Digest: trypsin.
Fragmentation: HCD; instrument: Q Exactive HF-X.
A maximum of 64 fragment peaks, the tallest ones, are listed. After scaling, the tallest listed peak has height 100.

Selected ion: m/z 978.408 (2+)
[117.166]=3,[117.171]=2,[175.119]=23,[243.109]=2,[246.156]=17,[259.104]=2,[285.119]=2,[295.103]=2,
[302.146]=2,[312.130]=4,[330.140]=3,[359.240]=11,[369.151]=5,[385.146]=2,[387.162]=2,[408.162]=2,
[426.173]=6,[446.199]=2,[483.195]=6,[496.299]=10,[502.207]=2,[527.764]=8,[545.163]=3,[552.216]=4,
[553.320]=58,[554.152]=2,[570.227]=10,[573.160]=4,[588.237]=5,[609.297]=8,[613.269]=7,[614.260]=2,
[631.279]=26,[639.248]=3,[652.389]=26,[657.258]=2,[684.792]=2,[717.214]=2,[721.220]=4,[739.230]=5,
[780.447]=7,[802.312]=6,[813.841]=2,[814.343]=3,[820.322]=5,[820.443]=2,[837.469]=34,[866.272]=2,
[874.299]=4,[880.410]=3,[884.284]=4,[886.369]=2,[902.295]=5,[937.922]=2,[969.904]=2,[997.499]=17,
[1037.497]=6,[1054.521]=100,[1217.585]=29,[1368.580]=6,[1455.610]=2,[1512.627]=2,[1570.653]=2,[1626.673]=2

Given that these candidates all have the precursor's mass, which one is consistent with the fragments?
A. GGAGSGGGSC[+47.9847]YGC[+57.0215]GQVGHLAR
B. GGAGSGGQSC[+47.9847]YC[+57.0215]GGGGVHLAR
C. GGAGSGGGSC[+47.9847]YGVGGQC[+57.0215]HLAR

A, sequence GGAGSGGGSC[+47.9847]YGC[+57.0215]GQVGHLAR.

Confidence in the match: 90%
Peaks accounted for:
1054.521	y10
553.320	y5
837.469	y8
1217.585	y11
652.389	y6
175.119	y1
997.499	y9
246.156	y2
359.240	y3
570.227	b9-H2O
496.299	y4
609.297	y11(2+)
527.764	y10(2+)
780.447	y7
426.173	b7-H2O
1368.580	y12
483.195	b8-H2O
1037.497	y10-NH3
369.151	b6-H2O
739.230	b10
588.237	b9
902.295	b11
312.130	b5-H2O
884.284	b11-H2O
874.299	a11
721.220	b10-H2O
330.140	b5
814.343	y16(2+) M+1
302.146	a5
820.443	y8-NH3
813.841	y16(2+)
243.109	b4
259.104	internal-GSGG
1455.610	y13
684.792	y12(2+)
1626.673	y16
387.162	b6
1512.627	y14